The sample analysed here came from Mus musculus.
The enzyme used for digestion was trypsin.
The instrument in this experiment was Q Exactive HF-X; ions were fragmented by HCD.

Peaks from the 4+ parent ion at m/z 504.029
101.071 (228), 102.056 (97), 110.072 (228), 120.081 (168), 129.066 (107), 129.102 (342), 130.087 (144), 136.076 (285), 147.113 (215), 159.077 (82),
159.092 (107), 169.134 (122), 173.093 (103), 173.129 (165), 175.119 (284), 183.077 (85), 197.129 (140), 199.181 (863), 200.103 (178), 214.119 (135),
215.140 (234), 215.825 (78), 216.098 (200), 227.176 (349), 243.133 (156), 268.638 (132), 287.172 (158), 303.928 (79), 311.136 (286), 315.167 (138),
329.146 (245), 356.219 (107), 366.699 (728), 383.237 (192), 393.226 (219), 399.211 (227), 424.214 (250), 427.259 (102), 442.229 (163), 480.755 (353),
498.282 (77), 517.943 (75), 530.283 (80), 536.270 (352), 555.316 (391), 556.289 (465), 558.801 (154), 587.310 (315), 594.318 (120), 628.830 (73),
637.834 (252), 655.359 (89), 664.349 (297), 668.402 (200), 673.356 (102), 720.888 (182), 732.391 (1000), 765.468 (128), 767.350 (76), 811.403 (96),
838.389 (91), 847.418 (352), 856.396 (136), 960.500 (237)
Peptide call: LLEAQIATGGVIDPVHSHR
Probability: 99%
PTMs: none
Share of listed intensity explained: 70%
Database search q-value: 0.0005
Source protein: Epiplakin (Eppk1, Q8R0W0)
Measured neutral mass: 2012.087 Da
Annotated peaks:
- 101.07: imm(Q)
- 102.06: imm(E)
- 110.07: imm(H)
- 159.08: internal-TG
- 169.13: internal-PV-28
- 173.09: internal-AT
- 175.12: y1
- 197.13: internal-PV
- 199.18: a2
- 200.10: internal-AQ
- 214.12: internal-GGV
- 216.10: internal-TGG
- 227.18: b2
- 268.64: y4(2+)
- 311.14: internal-EAQ-18
- 315.17: internal-TGGV
- 329.15: internal-EAQ
- 356.22: b3
- 366.70: y6(2+)
- 399.21: y3
- 424.21: y7(2+)
- 427.26: b4
- 442.23: internal-LEAQ
- 480.76: y8(2+)
- 536.27: y4
- 555.32: b5
- 558.80: y10(2+)
- 587.31: y11(2+)
- 628.83: y12-18(2+)
- 637.83: y12(2+)
- 664.35: y13-18(2+)
- 668.40: b6
- 673.36: y13(2+)
- 720.89: y14-18(2+)
- 732.39: y6
- 847.42: y7
- 960.50: y8
Likely interfering peptide: EIGHGSFGAVYFAR, 3+, precursor 504.26. Ions: b2 243.13, y3 393.23, y4 556.29, y5 655.36, b9 856.40